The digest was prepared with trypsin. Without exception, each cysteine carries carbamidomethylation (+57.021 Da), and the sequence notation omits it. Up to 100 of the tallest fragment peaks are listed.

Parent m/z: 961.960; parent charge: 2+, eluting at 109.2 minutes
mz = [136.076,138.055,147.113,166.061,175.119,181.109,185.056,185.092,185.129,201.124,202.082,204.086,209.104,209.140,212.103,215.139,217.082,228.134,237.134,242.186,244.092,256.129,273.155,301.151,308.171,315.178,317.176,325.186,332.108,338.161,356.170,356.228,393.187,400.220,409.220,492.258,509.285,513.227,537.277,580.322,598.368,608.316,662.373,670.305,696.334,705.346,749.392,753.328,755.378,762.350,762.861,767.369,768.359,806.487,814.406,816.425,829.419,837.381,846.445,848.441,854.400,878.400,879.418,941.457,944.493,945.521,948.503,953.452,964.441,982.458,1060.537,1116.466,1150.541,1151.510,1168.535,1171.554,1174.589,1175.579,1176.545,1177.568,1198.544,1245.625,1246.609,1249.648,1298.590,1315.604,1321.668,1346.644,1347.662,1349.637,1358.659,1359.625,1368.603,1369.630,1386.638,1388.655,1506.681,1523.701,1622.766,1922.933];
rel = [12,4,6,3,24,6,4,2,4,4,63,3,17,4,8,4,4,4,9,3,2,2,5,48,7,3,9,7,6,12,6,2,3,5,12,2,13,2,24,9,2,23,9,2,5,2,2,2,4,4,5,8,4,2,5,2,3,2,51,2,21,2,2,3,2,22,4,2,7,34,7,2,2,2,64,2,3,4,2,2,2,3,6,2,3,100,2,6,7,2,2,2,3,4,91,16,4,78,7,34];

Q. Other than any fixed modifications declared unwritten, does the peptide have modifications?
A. None.

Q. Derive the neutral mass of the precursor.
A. With 1.00728 as the proton mass, (m/z − 1.00728) × 2 = 1921.905 Da.

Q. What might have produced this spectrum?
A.
1) SNVVHAFWQSASAEYAR | 0.99

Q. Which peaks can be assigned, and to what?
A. 1315.604 -> y11, 1386.638 -> y12, 1523.701 -> y13, 1168.535 -> y10, 202.082 -> b2, 301.151 -> b3, 982.458 -> y9, 175.119 -> y1, 537.277 -> b5, 608.316 -> b6, 854.400 -> y8, 209.104 -> HA internal, 509.285 -> a5, 136.076 -> imm Y, 409.220 -> y3, 237.134 -> VH internal, 580.322 -> a6, 767.369 -> y7, 1622.766 -> y14, 308.171 -> VHA internal, 964.441 -> y9-H2O, 356.170 -> HAF internal, 181.109 -> HA-CO internal, 400.220 -> b4, 273.155 -> a3, 696.334 -> y6, 762.350 -> y13++, 185.056 -> b2-NH3, 1506.681 -> y13-NH3, 209.140 -> VH-CO internal, 755.378 -> b7, 941.457 -> b8, 1298.590 -> y11-NH3, 1151.510 -> y10-NH3, 837.381 -> y8-NH3, 953.452 -> precursor-NH3++